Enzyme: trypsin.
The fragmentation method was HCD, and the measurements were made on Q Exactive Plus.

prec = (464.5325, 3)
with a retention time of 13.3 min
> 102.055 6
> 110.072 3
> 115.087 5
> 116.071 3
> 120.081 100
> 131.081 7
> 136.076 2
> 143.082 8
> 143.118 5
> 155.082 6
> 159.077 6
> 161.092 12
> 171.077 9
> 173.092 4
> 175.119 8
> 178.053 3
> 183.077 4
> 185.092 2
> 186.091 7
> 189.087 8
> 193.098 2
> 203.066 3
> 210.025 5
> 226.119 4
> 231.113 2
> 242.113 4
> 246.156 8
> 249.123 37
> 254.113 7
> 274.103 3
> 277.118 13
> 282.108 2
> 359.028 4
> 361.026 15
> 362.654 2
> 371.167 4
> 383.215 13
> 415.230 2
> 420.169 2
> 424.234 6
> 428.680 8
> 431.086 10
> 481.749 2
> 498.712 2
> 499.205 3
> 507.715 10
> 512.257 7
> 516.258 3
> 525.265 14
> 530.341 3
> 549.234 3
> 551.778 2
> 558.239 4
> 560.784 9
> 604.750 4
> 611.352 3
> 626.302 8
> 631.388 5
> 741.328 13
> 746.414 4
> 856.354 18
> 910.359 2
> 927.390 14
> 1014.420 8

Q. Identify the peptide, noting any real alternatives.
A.
* FETSADDNEHAR (99%)

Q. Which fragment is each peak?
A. [(102.055, "imm E"), (110.072, "imm H"), (120.081, "imm F"), (131.081, "int. SA-CO"), (159.077, "int. SA"), (161.092, "int. TS-CO"), (171.077, "int. TS-H2O"), (175.119, "y1"), (189.087, "int. TS"), (246.156, "y2"), (249.123, "a2"), (274.103, "int. SAD"), (277.118, "b2"), (362.654, "y6-NH3(2+)"), (371.167, "y6(2+)"), (383.215, "y3"), (420.169, "y7-NH3(2+)"), (428.680, "y7(2+)"), (498.712, "y9-H2O(2+)"), (499.205, "y9-NH3(2+)"), (507.715, "y9(2+)"), (512.257, "y4"), (549.234, "y10-H2O(2+)"), (558.239, "y10(2+)"), (626.302, "y5"), (741.328, "y6"), (856.354, "y7"), (910.359, "y8-NH3"), (927.390, "y8"), (1014.420, "y9")]